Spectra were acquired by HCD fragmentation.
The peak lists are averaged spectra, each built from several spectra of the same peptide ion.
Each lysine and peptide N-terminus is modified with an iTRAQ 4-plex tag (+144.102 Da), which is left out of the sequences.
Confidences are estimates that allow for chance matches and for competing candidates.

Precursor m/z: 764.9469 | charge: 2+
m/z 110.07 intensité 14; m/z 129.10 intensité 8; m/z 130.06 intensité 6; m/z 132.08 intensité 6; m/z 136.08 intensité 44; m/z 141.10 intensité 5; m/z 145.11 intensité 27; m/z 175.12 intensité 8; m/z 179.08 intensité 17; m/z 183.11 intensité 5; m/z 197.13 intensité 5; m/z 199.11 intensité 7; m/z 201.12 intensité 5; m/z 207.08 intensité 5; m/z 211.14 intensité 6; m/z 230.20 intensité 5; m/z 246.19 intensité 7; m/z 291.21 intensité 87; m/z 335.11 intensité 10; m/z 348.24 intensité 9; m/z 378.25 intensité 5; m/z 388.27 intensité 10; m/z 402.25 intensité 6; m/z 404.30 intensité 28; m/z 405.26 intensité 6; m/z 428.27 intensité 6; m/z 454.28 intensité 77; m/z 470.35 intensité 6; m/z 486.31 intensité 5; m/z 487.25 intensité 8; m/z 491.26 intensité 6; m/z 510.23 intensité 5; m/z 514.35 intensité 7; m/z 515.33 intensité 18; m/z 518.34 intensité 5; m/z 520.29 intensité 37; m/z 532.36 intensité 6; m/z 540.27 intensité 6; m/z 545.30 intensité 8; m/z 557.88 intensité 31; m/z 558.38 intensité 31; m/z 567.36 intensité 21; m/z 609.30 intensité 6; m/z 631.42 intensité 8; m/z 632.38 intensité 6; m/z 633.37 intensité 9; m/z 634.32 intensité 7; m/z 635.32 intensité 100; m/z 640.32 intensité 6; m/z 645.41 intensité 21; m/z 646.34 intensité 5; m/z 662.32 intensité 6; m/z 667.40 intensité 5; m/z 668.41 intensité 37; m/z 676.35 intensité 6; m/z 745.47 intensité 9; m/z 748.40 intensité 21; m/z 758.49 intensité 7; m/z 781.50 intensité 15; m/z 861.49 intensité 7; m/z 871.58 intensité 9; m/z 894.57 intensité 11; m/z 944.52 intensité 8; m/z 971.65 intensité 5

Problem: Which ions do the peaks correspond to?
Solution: y1 291.21, y2 454.28, y3 567.36, y4 668.41, y5 781.50, y6 894.57, b2 405.26, b3 520.29, b4 635.32, b5 748.40, b6 861.49, b7-H2O 944.52, imm. Y 136.08, intact tag 145.11

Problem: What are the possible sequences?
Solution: FLDDIITIYK, 99%

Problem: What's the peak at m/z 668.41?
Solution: m/z 668.41 is identified as y4, representing the last 4 residues (TIYK), charge 1+.

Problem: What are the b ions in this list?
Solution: b2, b3, b4, b5 and b6.

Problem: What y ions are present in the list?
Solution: y1, y2, y3, y4, y5 and y6.